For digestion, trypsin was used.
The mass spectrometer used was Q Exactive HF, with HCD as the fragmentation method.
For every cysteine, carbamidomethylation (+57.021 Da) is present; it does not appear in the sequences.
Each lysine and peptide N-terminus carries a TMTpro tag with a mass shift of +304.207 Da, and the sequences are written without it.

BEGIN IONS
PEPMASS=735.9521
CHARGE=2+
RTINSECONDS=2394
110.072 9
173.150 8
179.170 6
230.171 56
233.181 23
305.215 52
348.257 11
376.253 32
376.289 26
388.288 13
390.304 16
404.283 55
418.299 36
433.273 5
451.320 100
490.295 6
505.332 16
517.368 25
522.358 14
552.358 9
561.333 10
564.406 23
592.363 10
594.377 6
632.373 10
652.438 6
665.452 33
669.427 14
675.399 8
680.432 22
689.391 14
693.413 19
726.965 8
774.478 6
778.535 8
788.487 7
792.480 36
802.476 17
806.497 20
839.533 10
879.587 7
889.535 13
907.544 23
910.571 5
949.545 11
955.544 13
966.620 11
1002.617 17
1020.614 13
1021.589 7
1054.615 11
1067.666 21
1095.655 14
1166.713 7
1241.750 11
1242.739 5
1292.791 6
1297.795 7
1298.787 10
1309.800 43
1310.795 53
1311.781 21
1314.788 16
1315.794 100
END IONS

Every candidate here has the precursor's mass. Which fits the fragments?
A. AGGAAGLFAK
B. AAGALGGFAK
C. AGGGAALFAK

AGGAAGLFAK, listed as A. b and y ion matches: 14 for A, 7 for B and 10 for C.

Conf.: secure
Peaks accounted for: 451.32 y1, 305.22 whole tag, 376.25 b1, 802.48 b7, 505.33 y2-NH3, 522.36 y2, 1095.66 y9, 689.39 b6, 669.43 y3, 348.26 a1, 949.55 b8, 839.53 y5, 561.33 b4, 632.37 b5, 490.30 b3, 774.48 a7, 910.57 y6, 433.27 b2
Apparently also in the isolation window: VTSTLTIK, 2+, precursor 735.97. Ions: 564.41 y2, 592.36 b3, 665.45 y3, 693.41 b4, 778.54 y4, 806.50 b5, 879.59 y5, 907.54 b6, 966.62 y6, 1067.67 y7